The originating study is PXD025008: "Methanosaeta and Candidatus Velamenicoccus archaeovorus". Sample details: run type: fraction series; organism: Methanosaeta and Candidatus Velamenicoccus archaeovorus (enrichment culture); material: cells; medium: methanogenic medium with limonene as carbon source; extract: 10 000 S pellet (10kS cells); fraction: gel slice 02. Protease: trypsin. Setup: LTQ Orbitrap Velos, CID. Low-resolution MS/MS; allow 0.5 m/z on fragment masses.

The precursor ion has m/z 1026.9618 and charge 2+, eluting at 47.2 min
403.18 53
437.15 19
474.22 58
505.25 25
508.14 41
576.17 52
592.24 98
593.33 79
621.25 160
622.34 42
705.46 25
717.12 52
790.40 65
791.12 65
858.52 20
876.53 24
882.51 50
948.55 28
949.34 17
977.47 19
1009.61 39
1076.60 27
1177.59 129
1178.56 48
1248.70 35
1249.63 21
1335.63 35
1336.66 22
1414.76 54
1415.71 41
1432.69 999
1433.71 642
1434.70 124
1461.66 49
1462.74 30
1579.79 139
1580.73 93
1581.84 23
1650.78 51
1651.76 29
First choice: C[Propionamide]DIAFPSATQNEISGDDAK (confidence 99%)
Theoretical neutral mass: 2051.9106 Da
Intensity explained: 86%
Bond coverage: 12 of 18
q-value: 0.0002
Observed mass: 2051.909 Da
Assigned peaks: 505.25 (y5); 592.24 (y6); 705.46 (y7); 948.55 (y9); 1076.60 (y10); 1177.59 (y11); 1248.70 (y12); 1335.63 (y13); 1432.69 (y14); 717.12 (y14++); 1579.79 (y15); 790.40 (y15++); 1650.78 (y16); 882.51 (y17++); 403.18 (b3); 474.22 (b4); 621.25 (b5); 876.53 (b8); 977.47 (b9); 1461.66 (b13); 1414.76 (y14-H2O); 858.52 (b8-H2O); 622.34 (b5 isotope); 1178.56 (y11 isotope); 1249.63 (y12 isotope); 1336.66 (y13 isotope); 1433.71 (y14 isotope); 1462.74 (b13 isotope); 1580.73 (y15 isotope); 1651.76 (y16 isotope)